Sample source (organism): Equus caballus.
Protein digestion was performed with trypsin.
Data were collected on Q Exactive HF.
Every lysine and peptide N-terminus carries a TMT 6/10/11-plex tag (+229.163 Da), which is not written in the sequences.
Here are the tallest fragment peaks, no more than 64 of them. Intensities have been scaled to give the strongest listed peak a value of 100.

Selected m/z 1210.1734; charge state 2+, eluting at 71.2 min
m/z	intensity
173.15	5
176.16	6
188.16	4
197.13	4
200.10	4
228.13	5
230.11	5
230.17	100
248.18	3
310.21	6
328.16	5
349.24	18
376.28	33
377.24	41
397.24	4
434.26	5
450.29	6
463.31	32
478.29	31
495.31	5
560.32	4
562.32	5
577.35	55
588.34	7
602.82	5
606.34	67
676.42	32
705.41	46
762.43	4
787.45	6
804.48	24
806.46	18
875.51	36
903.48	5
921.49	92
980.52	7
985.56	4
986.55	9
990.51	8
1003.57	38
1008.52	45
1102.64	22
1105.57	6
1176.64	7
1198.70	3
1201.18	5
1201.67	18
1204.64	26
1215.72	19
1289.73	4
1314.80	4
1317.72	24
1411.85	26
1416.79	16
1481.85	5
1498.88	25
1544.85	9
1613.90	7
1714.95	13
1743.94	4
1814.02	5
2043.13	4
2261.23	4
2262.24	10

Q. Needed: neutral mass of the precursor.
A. 2418.332 Da, from (m/z − 1.00728) × 2.

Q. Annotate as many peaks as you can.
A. 376.28 y1 | 463.31 y2 | 577.35 y3 | 676.42 y4 | 804.48 y5 | 875.51 y6 | 1003.57 y7 | 1102.64 y8 | 1215.72 y9 | 1314.80 y10 | 1411.85 y11 | 1498.88 y12 | 1613.90 y13 | 1714.95 y14 | 1814.02 y15 | 2043.13 y17 | 377.24 b1 | 478.29 b2 | 606.34 b3 | 705.41 b4 | 806.46 b5 | 921.49 b6 | 1008.52 b7 | 1105.57 b8 | 1204.64 b9 | 1317.72 b10 | 1416.79 b11 | 1544.85 b12 | 1743.94 b14 | 560.32 y3-NH3 | 787.45 y5-NH3 | 985.56 y7-H2O | 986.55 y7-NH3 | 1198.70 y9-NH3 | 1481.85 y12-NH3 | 588.34 b3-H2O | 903.48 b6-H2O | 990.51 b7-H2O | 349.24 a1 | 450.29 a2 | 980.52 a7 | 1176.64 a9 | 1289.73 a10 | 1201.18 parent-H2O^2 | 1201.67 parent-NH3^2 | 197.13 PV internal | 200.10 QA internal | 228.13 QV internal | 230.11 TQ internal | 310.21 PVL internal | 328.16 QAQ internal | 397.24 SPVL internal | 230.17 tag ion

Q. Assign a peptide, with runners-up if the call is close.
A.
- FTQVTDSPVLVQAQVNSK, 99%